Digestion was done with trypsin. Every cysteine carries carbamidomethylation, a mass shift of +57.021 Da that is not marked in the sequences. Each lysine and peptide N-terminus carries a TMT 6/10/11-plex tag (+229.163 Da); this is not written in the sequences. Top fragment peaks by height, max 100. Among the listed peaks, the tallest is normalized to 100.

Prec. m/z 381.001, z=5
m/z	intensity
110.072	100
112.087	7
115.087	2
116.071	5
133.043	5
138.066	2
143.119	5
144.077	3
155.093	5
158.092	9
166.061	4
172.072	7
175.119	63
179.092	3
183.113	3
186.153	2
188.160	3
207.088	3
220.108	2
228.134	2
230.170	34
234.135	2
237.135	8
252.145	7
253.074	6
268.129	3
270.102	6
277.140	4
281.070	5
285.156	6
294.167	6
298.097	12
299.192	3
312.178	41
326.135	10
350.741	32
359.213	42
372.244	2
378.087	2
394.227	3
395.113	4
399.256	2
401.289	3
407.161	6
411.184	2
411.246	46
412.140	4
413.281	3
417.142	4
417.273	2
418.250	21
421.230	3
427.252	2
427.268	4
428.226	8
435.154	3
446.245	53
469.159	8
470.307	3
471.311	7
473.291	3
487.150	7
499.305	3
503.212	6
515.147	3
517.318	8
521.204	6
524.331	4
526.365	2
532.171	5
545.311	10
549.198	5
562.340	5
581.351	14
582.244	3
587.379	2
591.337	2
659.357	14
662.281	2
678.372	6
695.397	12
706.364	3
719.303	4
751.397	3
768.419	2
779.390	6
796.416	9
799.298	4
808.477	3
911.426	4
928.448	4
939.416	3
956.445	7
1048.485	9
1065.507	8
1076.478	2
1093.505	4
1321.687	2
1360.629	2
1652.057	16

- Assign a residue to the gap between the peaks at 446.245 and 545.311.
  The gap is 99.066, which matches valine (V), residue mass 99.068.

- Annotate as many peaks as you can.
  175.119 y1 +R; 312.178 y2 +H; 411.246 y3 +V; 524.331 y4 +I; 581.351 y5 +G; 695.397 y6 +N; 808.477 y7 +L; 359.213 b1 +E; 446.245 b2 +S; 545.311 b3 +V; 659.357 b4 +N; 796.416 b5 +H; 956.445 b6 +C; 1093.505 b7 +H; 158.092 y1-NH3; 294.167 y2-H2O; 678.372 y6-NH3; 779.390 b5-NH3; 939.416 b6-NH3; 1076.478 b7-NH3; 1360.629 b10-NH3; 418.250 a2; 517.318 a3; 768.419 a5; 928.448 a6; 1065.507 a7; 144.077 internal NG-CO; 172.072 internal NG; 228.134 internal LN; 237.135 internal VH; 270.102 internal HC-CO; 285.156 internal LNG; 298.097 internal HC; 411.184 internal CHL; 412.140 internal NHC; 435.154 internal HCH; 549.198 internal NHCH; 110.072 imm. H; 112.087 imm. R-NH3; 133.043 imm. C(cam); 230.170 whole tag

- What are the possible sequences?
  ESVNHCHLNGIVHR
Match probability: 99%

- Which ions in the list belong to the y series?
  y1, y2, y3, y4, y5, y6 and y7.